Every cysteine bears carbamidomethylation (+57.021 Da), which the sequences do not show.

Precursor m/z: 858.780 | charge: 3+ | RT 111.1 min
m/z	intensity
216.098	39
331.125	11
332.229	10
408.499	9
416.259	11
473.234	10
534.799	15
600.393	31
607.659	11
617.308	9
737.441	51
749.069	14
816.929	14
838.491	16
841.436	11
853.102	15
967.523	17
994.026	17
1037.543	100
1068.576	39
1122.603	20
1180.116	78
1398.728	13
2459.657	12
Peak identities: 1180.116 (y21^2), 216.098 (b3 +GGT), 1068.576 (b11), 534.799 (b11^2), 853.102 (precursor-17^3)
Putative IDs:
1. GGTLRENLGLGIPQHQSVLHSSHH (low)

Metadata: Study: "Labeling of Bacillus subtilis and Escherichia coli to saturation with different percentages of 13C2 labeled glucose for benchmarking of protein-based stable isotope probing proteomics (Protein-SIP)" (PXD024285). Species listed for the study: Escherichia coli and Bacillus subtilis subsp. subtilis 6051-HGW. Sample details: strain: ATCC 6051; material: cells; medium: Bacillus minimal medium with glucose; treatment: glucose-2-13C labeling; dose: 0% 13C2 glucose (natural abundance). Digested with trypsin. MS instrument: Q Exactive Plus | fragmentation: HCD.